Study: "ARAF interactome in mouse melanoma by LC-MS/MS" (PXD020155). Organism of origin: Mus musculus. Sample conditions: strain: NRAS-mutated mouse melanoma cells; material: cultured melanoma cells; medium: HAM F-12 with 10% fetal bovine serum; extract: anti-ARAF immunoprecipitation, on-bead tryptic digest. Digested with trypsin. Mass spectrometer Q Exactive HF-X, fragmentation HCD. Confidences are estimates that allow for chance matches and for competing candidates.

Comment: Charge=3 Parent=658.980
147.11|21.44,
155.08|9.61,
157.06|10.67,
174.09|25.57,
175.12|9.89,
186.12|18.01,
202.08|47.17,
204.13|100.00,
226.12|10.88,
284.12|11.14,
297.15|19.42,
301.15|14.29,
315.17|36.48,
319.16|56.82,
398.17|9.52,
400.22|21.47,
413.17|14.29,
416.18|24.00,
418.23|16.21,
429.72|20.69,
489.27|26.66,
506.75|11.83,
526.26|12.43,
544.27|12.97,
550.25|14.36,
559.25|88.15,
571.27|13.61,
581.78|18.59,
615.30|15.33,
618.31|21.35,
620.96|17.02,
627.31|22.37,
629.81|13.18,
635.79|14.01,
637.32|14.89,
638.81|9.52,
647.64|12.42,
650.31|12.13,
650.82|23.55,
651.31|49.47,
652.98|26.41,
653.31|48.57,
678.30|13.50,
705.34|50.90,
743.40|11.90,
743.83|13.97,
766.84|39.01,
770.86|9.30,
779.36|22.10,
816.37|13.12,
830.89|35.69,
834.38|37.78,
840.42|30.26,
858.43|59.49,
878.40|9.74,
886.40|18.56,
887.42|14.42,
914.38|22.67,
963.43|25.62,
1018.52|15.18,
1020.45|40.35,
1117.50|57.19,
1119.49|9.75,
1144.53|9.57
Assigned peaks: 147.11: y1, 204.13: y2, 319.16: y3, 418.23: y4, 489.27: y5, 618.31: y6, 705.34: y7, 834.38: y8, 963.43: y9, 1020.45: y10, 1117.50: y11, 559.25: y11²⁺, 766.84: y15²⁺, 830.89: y16²⁺, 887.42: y17²⁺, 620.96: y18³⁺, 202.08: b2, 315.17: b3, 615.30: b6, 743.40: b7, 858.43: b8, 429.72: b8²⁺, 506.75: b10²⁺, 571.27: b11²⁺, 635.79: b12²⁺, 743.83: b14²⁺, 779.36: b15²⁺, 886.40: b17²⁺, 186.12: y2-H2O, 301.15: y3-H2O, 400.22: y4-H2O, 816.37: y8-H2O, 550.25: y11-H2O²⁺, 297.15: b3-H2O, 840.42: b8-H2O, 174.09: a2, 652.98: precursor-H2O³⁺, 653.31: precursor-NH3³⁺, 155.08: int(PG), 284.12: int(PGE), 413.17: int(PGEE), 416.18: int(GDKD)
Match: NSLKGDKDPGEESEAVDGK [very strong, 99%]
Modified residues: none | Formula: C80H131N23O35 | Protein: HECT domain E3 ubiquitin protein ligase 4 (Hectd4, E9Q2E4) | Precursor neutral mass: 1973.918 Da | Stretches of unproven order: G5-D6